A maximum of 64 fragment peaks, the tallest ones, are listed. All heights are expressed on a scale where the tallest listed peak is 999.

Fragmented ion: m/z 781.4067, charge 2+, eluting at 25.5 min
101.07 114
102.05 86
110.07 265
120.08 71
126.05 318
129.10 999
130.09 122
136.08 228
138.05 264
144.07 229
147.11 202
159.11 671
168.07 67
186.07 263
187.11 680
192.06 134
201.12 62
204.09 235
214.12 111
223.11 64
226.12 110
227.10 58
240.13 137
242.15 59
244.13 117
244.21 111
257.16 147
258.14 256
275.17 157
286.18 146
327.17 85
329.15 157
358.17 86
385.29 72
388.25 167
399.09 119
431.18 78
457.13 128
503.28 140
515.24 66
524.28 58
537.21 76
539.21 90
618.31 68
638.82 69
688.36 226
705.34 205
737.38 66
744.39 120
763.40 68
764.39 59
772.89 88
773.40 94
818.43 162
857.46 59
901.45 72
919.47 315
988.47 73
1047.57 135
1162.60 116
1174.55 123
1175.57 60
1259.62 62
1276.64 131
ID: SVVNDKTLSDDLQK, very strong, 99%
Mass error: -0.4 ppm
Share of listed intensity explained: 64%
Bond coverage: 12 of 13
Observed mass: 1560.799 Da
Order not shown by the fragments: S1-V2
Assignments:
101.07 Q immonium
129.10 y1-H2O+
130.09 y1-NH3+
147.11 y1+
159.11 a2+
187.11 b2+
201.12 int. LS
214.12 int. VN
242.15 int. LQ
244.13 int. DK
257.16 y2-H2O+
258.14 y2-NH3+
275.17 y2+
286.18 b3+
329.15 int. VND
358.17 int. NDK
388.25 y3+
431.18 int. LSDD
503.28 y4+
515.24 b5+
524.28 y9++
618.31 y5+
638.82 y11++
688.36 y12++
705.34 y6+
744.39 b7+
772.89 p-NH3++
818.43 y7+
857.46 b8+
901.45 y8-H2O+
919.47 y8+
1047.57 y9+
1162.60 y10+
1174.55 b11+
1259.62 y11-NH3+
1276.64 y11+

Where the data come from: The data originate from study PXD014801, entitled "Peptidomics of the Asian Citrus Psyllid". Sample origin: Diaphorina citri. No protease step here; the peptides were measured undigested. The spectra were recorded on Orbitrap Fusion Lumos.